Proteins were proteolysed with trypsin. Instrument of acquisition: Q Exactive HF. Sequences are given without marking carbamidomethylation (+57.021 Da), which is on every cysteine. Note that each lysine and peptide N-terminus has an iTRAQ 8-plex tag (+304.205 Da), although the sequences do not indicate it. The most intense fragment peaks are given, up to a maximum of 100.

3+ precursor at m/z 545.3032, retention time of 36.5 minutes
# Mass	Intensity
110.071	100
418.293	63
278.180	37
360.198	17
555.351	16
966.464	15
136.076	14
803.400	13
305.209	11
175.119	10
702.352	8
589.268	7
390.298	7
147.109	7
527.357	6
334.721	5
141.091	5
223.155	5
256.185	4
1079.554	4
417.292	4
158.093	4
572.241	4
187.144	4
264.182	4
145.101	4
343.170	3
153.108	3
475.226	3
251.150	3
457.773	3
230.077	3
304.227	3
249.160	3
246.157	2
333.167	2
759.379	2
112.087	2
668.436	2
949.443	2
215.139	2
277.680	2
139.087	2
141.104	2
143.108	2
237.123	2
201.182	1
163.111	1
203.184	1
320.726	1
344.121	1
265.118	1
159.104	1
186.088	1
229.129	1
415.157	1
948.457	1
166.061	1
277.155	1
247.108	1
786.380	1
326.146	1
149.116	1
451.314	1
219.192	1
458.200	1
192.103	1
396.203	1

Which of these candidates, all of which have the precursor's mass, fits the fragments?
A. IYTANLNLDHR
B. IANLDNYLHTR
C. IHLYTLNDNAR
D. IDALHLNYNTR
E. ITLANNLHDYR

Candidate C. Matched b and y fragment ions: 2 for A, 2 for B, 14 for C, 2 for D and 2 for E.

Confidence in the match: secure, 99%
Annotated peaks: {"imm(H)": 110.071, "imm(R-NH3)": 112.087, "imm(Y)": 136.076, "y1-NH3+": 158.093, "y1+": 175.119, "int. NA": 186.088, "int. TL-CO": 187.144, "int. TL": 215.139, "int. HL-CO": 223.155, "y2-NH3+": 229.129, "int. ND": 230.077, "int. YT-CO": 237.123, "y2+": 246.157, "int. YT-H2O": 247.108, "int. LY-CO": 249.160, "int. HL": 251.150, "int. YT": 265.118, "int. LY": 277.155, "b2++": 278.180, "b3++": 334.721, "y3-NH3+": 343.170, "int. NDN": 344.121, "y3+": 360.198, "a1+": 390.298, "int. NDNA": 415.157, "b1+": 418.293, "b5-H2O++": 457.773, "y4-NH3+": 458.200, "y4+": 475.226, "a2+": 527.357, "b2+": 555.351, "y5-NH3+": 572.241, "y5+": 589.268, "b3+": 668.436, "y6+": 702.352, "y7-NH3+": 786.380, "y7+": 803.400, "y8-H2O+": 948.457, "y8-NH3+": 949.443, "y8+": 966.464, "y9+": 1079.554}